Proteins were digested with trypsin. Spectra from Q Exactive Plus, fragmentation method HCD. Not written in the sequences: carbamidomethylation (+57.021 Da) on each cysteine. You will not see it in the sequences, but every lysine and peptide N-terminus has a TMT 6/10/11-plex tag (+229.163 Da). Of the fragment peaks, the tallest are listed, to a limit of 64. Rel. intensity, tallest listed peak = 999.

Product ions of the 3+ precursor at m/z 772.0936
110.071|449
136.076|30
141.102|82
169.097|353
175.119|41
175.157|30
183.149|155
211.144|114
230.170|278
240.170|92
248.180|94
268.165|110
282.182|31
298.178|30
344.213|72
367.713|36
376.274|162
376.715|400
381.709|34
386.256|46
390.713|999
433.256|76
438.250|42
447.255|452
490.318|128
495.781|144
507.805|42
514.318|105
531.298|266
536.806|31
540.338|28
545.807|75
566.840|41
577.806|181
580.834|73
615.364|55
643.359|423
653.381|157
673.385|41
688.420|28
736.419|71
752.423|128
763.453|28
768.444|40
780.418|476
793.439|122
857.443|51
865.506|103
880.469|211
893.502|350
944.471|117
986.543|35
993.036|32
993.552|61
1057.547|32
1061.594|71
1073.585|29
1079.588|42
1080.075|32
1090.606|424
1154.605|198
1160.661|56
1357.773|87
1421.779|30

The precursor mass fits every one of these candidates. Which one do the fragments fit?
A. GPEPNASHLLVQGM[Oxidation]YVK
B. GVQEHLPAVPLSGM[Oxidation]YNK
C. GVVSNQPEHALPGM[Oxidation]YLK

B
The number of matched b and y ions is 1 for A, 20 for B and 2 for C.

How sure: 0.99
Ion assignments:
- imm H, 110.07
- imm Y, 136.08
- int PA-CO, 141.10
- int PA, 169.10
- int LP-CO, 183.15
- int LP, 211.14
- intact tag, 230.17
- int PAV, 268.17
- int LPA, 282.18
- int PLS, 298.18
- y1, 376.27
- b5-H2O^2, 381.71
- b2, 386.26
- b5^2, 390.71
- b6-H2O^2, 438.25
- b6^2, 447.26
- y2, 490.32
- b7^2, 495.78
- b3, 514.32
- b8^2, 531.30
- y8-CH4SO^2, 545.81
- y8^2, 577.81
- b9^2, 580.83
- a4, 615.36
- b4, 643.36
- y3, 653.38
- y4-CH4SO, 736.42
- a5, 752.42
- b5, 780.42
- y5-CH4SO, 793.44
- y5, 857.44
- a6, 865.51
- y6-CH4SO, 880.47
- b6, 893.50
- y6, 944.47
- y7-CH4SO, 993.55
- y7, 1057.55
- b8, 1061.59
- y8-CH4SO, 1090.61
- y8, 1154.61
- b9, 1160.66
- y11-CH4SO, 1357.77